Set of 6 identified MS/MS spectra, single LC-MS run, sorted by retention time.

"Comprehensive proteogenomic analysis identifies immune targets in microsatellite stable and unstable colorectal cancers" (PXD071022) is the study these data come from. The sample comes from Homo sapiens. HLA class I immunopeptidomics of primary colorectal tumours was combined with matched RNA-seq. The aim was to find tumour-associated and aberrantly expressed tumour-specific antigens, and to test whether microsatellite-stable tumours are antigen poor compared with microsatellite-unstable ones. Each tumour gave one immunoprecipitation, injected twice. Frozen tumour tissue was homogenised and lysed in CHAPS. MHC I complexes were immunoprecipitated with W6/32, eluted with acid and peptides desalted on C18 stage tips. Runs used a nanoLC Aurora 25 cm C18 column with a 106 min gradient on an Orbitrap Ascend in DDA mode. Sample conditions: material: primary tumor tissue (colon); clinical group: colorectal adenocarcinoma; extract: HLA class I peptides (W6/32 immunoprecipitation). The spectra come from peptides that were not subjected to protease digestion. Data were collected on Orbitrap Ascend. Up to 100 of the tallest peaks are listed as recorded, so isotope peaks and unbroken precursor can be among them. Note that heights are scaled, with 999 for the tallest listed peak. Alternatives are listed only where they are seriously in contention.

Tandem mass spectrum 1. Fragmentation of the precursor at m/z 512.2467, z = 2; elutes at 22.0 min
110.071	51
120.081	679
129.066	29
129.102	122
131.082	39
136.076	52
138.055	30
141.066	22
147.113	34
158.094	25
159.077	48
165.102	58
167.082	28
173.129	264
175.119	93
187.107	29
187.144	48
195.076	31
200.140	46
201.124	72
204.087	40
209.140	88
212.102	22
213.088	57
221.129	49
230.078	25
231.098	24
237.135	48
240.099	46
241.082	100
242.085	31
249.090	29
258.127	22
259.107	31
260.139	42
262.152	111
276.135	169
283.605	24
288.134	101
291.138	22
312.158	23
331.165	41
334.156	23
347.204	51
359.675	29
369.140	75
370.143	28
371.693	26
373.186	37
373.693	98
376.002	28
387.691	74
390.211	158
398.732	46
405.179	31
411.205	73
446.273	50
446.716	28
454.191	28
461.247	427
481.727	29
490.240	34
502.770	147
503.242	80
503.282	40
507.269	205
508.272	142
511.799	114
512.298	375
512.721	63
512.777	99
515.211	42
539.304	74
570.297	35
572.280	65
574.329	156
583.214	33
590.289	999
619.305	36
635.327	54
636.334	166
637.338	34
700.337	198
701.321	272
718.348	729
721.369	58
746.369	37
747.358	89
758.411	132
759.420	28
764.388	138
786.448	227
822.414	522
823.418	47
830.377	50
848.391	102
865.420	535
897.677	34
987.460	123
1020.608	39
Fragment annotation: y1 +R (175.12); y2 +S (262.15); y3 +Q (390.21); y4 +A (461.25); y5 +E (590.29); y6 +Q (718.35); y6++ (359.68); y7 +F (865.42); b2 +GT (159.08); y1-NH3 (158.09); y3-NH3 (373.19); y5-H2O (572.28); y6-H2O (700.34); y6-NH3 (701.32); y7-NH3 (848.39); b2-H2O (141.07); b3-H2O (288.13); a2 (131.08); precursor-H2O++ (503.24); int FQ (276.14); int FQE (405.18); immonium F (120.08)
Plausible peptides:
1. GTFQEAQSR, 99%
Modifications: none
Formula: C42H66N14O16
Share of listed intensity explained: 47%
Order taken from the database: G1-T2

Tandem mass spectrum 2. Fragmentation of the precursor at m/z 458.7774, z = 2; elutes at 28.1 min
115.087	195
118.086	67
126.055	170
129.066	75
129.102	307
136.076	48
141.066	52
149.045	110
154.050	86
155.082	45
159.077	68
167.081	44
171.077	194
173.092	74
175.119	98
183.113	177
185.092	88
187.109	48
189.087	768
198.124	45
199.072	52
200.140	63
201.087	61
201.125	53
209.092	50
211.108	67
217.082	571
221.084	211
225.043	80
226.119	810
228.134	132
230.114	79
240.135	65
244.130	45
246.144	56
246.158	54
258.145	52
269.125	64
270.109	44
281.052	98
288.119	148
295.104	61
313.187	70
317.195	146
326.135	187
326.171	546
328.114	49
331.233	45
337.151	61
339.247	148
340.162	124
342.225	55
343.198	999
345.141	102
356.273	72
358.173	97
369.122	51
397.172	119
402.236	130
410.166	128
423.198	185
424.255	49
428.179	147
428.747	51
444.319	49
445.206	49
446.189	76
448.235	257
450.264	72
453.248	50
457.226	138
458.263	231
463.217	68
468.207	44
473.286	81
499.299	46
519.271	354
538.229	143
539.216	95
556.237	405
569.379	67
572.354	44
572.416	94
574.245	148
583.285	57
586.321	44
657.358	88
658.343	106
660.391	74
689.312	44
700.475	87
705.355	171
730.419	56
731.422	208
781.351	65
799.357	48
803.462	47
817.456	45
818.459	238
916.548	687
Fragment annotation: y3 +AKL (331.23); y4 +I (444.32); y5 +K (572.42); y6 +Q (700.48); b2 +SE (217.08); b3 +Q (345.14); b5 +KI (586.32); b6 +A (657.36); y6-NH3++ (342.23); b2-H2O (199.07); b3-NH3 (328.11); a2 (189.09); precursor-NH3++ (450.26); precursor (916.55)
Plausible peptides:
1. SEQKIAKL, 99%
Modifications: none
Formula: C40H73N11O13
Share of listed intensity explained: 20%
Order taken from the database: S1-E2, K7-L8

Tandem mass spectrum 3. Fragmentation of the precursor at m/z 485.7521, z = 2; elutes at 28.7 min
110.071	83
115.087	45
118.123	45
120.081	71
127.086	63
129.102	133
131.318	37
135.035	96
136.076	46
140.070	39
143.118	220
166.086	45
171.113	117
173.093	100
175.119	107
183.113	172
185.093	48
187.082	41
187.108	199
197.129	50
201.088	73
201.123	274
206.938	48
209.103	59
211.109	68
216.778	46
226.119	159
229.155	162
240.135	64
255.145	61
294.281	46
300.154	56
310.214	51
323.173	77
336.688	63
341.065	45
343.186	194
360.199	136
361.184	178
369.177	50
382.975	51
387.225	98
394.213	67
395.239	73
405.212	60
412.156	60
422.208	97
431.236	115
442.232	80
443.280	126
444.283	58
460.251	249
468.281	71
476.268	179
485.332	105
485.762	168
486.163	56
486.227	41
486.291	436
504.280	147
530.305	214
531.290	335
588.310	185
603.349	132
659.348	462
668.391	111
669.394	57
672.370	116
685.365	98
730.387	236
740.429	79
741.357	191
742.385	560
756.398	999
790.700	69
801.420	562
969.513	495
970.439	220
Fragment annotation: y1 +R (175.12); y3 +GE (361.18); y4 +V (460.25); y5 +A (531.29); y6 +G (588.31); y7 +P (685.37); y7++ (343.19); y8 +G (742.39); b2-H2O (211.11); b5-H2O (422.21); a2 (201.12); int PGA (226.12)
Plausible peptides:
1. EVGPGAVGER, 99%
Modifications: none
Formula: C40H67N13O15
Share of listed intensity explained: 23%
Order taken from the database: E1-V2, G8-E9

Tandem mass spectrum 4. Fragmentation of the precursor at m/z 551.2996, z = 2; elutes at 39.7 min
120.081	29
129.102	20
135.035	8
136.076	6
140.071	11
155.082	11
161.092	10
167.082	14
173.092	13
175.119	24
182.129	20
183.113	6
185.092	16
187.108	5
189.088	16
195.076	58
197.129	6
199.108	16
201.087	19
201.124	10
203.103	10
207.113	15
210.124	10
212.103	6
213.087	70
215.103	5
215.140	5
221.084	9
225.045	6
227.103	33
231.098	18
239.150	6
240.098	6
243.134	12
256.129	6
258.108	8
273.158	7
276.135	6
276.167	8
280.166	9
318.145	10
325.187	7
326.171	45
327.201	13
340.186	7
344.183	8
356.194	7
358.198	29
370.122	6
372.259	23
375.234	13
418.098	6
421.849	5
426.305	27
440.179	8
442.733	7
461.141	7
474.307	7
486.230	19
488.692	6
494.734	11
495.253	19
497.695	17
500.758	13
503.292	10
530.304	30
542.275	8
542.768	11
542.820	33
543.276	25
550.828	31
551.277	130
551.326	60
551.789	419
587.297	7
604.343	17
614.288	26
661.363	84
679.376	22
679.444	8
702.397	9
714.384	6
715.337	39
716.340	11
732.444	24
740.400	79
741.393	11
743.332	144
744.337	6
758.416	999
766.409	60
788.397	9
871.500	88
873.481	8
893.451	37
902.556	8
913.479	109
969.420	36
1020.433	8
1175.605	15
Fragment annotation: y1 +R (175.12); y2 +T (276.17); y3 +V (375.23); y4 +Q (503.29); y5 +T (604.34); y6 +G (661.36); y7 +P (758.42); y8 +L (871.50); b2 +ET (231.10); b3 +L (344.18); y7-H2O (740.40); y7-NH3 (741.39); b2-H2O (213.09); b3-H2O (326.17); a2 (203.10); int PG (155.08); int VT-H2O (183.11); int TL-H2O (197.13); int VT (201.12); int TL (215.14); int PGT (256.13)
Plausible peptides:
1. ETLPGTQVTR, 99%
Modifications: none
Formula: C46H80N14O17
Share of listed intensity explained: 43%
Order taken from the database: E1-T2

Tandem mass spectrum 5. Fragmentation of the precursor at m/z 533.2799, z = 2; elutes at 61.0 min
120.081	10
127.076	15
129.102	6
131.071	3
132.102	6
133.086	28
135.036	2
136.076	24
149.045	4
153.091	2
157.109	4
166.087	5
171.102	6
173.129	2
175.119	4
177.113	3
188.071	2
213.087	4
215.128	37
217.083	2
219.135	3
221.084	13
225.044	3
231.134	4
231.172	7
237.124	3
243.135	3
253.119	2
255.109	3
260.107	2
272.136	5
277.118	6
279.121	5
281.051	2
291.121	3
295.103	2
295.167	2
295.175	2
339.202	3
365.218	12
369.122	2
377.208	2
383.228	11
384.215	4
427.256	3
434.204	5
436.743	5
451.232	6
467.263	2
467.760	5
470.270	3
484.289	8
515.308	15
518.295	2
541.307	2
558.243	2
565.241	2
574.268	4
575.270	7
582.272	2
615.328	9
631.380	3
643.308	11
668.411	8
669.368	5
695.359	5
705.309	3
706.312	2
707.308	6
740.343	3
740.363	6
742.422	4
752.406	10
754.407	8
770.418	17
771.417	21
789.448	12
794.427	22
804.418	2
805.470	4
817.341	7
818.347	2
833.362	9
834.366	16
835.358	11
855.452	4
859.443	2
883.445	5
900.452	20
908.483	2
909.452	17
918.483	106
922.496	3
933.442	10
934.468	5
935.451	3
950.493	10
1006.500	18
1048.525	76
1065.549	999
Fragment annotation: y1 +F (166.09); y3 +RE (451.23); y4 +M (582.27); y5 +I (695.36); y6 +V (794.43); y7 +D (909.45); b2 +RD (272.14); b4 +VI (484.29); b5 +M (615.33); b6 +R (771.42); y2-H2O (277.12); y3-NH3 (434.20); y4-NH3 (565.24); b2-NH3 (255.11); b4-NH3 (467.26); b6-NH3 (754.41); b6-H2O++ (377.21); b7-NH3 (883.45); precursor (1065.55); immonium F (120.08)
Plausible peptides:
1. RDVIMREF, 90%
Modifications: none
Formula: C46H76N14O13S
Share of listed intensity explained: 62%
Order taken from the database: none

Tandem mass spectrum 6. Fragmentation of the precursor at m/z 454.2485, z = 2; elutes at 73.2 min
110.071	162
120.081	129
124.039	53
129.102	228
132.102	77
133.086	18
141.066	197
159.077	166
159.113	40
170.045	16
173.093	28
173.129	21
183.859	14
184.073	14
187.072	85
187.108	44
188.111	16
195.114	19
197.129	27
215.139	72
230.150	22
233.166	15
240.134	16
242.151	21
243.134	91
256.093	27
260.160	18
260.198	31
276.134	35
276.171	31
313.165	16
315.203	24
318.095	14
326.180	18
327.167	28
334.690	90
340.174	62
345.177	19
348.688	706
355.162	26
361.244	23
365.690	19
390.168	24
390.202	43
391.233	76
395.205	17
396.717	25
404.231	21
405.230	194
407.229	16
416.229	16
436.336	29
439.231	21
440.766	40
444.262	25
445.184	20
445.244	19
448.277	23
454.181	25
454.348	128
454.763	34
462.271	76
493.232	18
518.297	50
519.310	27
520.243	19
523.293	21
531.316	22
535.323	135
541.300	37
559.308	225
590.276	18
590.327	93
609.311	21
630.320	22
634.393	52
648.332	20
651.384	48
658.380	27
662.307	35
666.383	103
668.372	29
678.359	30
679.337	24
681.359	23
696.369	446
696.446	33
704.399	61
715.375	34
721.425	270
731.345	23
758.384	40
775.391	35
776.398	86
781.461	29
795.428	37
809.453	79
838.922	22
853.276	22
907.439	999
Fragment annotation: y1 +L (132.10); y2 +Q (260.16); y3 +F (407.23); y4 +K (535.32); y5 +V (634.39); y6 +S (721.43); b2 +GE (187.07); b6 (648.33); b7 +Q (776.40); y2-H2O (242.15); y2-NH3 (243.13); y3-NH3 (390.20); y4-NH3 (518.30); y6-NH3 (704.40); b3-H2O (256.09); b4-H2O (355.16); b6-H2O (630.32); b7-H2O (758.38); a2 (159.08); precursor-H2O++ (445.24); int SVK (315.20); int KFQ (404.23); int SVKF (462.27); immonium F (120.08)
Plausible peptides:
1. GESVKFQL, 99%
Modifications: none
Formula: C41H66N10O13
Share of listed intensity explained: 23%
Order taken from the database: G1-E2